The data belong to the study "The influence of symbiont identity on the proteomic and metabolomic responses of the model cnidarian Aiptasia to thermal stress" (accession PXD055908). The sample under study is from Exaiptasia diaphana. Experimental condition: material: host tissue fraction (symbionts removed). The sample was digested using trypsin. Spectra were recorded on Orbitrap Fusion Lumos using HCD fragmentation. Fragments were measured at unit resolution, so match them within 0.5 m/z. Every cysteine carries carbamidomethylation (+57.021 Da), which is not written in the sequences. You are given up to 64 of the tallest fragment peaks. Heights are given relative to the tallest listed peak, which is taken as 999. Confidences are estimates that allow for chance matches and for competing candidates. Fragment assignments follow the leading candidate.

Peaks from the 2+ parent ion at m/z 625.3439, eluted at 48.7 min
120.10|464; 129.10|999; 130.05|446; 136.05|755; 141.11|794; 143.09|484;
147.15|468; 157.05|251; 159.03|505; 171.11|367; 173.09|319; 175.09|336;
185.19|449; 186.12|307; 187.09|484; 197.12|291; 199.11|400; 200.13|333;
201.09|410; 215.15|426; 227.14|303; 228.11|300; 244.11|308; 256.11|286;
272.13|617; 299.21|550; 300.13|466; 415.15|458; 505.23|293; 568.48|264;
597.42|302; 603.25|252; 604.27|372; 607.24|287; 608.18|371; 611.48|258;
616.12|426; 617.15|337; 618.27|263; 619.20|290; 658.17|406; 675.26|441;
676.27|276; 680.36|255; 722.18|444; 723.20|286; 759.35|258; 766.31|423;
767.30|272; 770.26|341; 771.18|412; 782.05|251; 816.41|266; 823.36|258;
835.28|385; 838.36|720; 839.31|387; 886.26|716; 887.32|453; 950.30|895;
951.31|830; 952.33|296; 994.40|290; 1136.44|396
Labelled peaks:
129.10 → y1-H2O
136.05 → Y immonium
838.36 → y8
299.21 → b3
143.09 → a2
147.15 → y1
675.26 → y7
616.12 → prec-H2O^2
1136.44 → y11
839.31 → y8 13C
604.27 → y6
171.11 → b2
505.23 → y5
816.41 → b8
Possible identities:
1. IGQLYAVAEASK (98%)
Modifications: none; Elemental formula: C56H92N14O18; Monoisotopic mass: 1248.6714 Da; Share of listed intensity explained: 26%; Bonds covered: 9 of 11; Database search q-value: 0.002; From protein: Phosphatidylinositol transfer protein N-terminal domain-containing protein (A0A913Y5N7); Protein positions: 19-30; Residues the ladder does not order: E9-S11